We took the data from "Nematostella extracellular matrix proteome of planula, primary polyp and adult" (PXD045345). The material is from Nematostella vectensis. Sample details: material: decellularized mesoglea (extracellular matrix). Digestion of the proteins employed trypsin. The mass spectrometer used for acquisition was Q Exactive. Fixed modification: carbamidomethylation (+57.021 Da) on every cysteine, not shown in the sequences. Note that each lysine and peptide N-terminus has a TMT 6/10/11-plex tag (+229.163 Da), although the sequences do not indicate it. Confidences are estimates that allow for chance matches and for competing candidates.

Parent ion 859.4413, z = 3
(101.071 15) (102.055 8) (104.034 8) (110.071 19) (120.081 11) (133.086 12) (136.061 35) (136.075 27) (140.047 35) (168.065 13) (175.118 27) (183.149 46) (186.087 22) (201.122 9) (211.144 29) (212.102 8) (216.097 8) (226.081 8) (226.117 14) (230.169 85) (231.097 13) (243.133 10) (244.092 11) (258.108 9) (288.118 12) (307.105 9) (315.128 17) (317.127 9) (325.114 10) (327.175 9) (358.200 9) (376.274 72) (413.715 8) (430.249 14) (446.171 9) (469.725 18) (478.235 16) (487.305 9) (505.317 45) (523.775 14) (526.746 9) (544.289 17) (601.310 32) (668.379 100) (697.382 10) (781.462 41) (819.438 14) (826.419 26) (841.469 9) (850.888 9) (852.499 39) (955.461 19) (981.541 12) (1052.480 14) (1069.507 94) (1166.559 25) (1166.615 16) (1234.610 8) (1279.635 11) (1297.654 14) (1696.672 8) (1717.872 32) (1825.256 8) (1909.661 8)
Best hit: AENGPQENPIMGQEAIYEK
Confidence: 99%
Alternatives: none close
Modified residues: only the fixed ones | Molecular formula: C106[13C]8H180N26[15N]2O37S | Calculated mass: 2575.2994 Da | Cleavages seen: 15 of 18 | Protein: NTF2 domain-containing protein (NEMVEDRAFT_v1g38704, A7RFQ7) | Protein positions: 45-63 | Order taken from the database: A1-E2, P5-Q6, G12-Q13
Assigned peaks:
(101.071 15) [Q immonium] (102.055 8) [E immonium] (104.034 8) [none] (110.071 19) [none] (120.081 11) [none] (133.086 12) [none] (136.061 35) [none] (136.075 27) [Y immonium] (140.047 35) [none] (168.065 13) [none] (175.118 27) [none] (183.149 46) [internal PI-28] (186.087 22) [internal GQ] (201.122 9) [none] (211.144 29) [internal PI] (212.102 8) [internal NP] (216.097 8) [internal EN-28] (226.081 8) [internal EN-18] (226.117 14) [internal PQ] (230.169 85) [intact tag] (231.097 13) [none] (243.133 10) [none] (244.092 11) [internal EN] (258.108 9) [internal QE] (288.118 12) [none] (307.105 9) [none] (315.128 17) [internal GQE] (317.127 9) [internal MGQ] (325.114 10) [none] (327.175 9) [none] (358.200 9) [none] (376.274 72) [y1] (413.715 8) [none] (430.249 14) [b2] (446.171 9) [internal MGQE] (469.725 18) [none] (478.235 16) [none] (487.305 9) [y2-18] (505.317 45) [y2] (523.775 14) [none] (526.746 9) [none] (544.289 17) [b3] (601.310 32) [b4] (668.379 100) [y3] (697.382 10) [none] (781.462 41) [y4] (819.438 14) [none] (826.419 26) [b6] (841.469 9) [none] (850.888 9) [none] (852.499 39) [y5] (955.461 19) [b7] (981.541 12) [y6] (1052.480 14) [b8-17] (1069.507 94) [b8] (1166.559 25) [b9] (1166.615 16) [y8] (1234.610 8) [none] (1279.635 11) [b10] (1297.654 14) [y9] (1696.672 8) [none] (1717.872 32) [none] (1825.256 8) [none] (1909.661 8) [none]